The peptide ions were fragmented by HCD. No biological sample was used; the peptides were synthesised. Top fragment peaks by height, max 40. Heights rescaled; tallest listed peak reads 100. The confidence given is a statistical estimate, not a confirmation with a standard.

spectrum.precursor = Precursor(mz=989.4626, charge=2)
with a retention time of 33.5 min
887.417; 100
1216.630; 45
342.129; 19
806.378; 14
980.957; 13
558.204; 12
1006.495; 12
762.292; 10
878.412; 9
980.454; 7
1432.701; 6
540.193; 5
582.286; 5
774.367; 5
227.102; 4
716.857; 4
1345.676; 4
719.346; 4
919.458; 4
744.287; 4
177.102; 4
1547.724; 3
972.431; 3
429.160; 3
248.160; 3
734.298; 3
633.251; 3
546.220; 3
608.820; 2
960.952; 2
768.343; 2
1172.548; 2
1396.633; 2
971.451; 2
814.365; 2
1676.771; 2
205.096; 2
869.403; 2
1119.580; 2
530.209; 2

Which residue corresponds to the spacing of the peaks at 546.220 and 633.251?
gap=87.031; residue=serine (S); residue mass=87.032

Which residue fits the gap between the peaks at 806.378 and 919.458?
The separation is 113.080, consistent with leucine or isoleucine (L/I) at residue mass 113.084.

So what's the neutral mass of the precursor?
1976.911 Da, i.e. (m/z − 1.00728) × 2.

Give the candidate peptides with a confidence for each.
- GFPEDSEPISISHGNYTK	99%

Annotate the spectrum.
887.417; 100 y16^2
1216.630; 45 y11
342.129; 19 internal PED
806.378; 14 y7
980.957; 13 precursor-17^2
558.204; 12 internal PEDSE
1006.495; 12 y9
762.292; 10 b7
878.412; 9 y16-18^2
980.454; 7 precursor-18^2
1432.701; 6 y13
540.193; 5 ?
582.286; 5 y5
774.367; 5 y14^2
227.102; 4 internal PE
716.857; 4 y13^2
1345.676; 4 y12
719.346; 4 y6
919.458; 4 y8
744.287; 4 b7-18
177.102; 4 a2
1547.724; 3 y14
972.431; 3 b9
429.160; 3 internal PEDS
248.160; 3 y2
734.298; 3 a7
633.251; 3 b6
546.220; 3 b5
608.820; 2 y11^2
960.952; 2 y17^2
768.343; 2 ?
1172.548; 2 b11
1396.633; 2 b13
971.451; 2 ?
814.365; 2 ?
1676.771; 2 y15
205.096; 2 b2
869.403; 2 ?
1119.580; 2 y10
530.209; 2 ?

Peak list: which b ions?
b2, b5, b6, b7, b9, b11 and b13.